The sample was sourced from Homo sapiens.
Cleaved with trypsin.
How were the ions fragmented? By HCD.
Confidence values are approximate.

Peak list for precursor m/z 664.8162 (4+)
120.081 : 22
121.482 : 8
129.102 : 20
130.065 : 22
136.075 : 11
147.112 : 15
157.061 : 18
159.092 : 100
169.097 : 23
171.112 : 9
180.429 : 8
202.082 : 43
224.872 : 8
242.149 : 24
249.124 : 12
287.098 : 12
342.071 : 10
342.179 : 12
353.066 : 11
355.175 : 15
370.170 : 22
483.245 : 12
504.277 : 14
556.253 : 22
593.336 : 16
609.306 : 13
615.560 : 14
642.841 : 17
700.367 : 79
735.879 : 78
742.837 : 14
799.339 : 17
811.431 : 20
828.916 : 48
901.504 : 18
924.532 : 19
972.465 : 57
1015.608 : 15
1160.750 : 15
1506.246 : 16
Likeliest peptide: SNPAWSAGGGDWADSSSVLGHLGDGKK - 0.90
Molecular formula: C114H170N34O40; Precursor mass error: +1.6 ppm; Bond coverage: 11 of 26; Organism: Homo sapiens; Observed mass: 2655.236 Da
What each peak is:
mz,ion
129.102,y1-H2O
147.112,y1
159.092,immonium W
169.097,internal PA
171.112,internal LG
202.082,b2
287.098,internal GGGD
342.179,a4
355.175,internal PAW
370.170,b4
504.277,y5
556.253,b5
642.841,y13++
700.367,y14++
735.879,y15++
811.431,y8
828.916,y16++
924.532,y9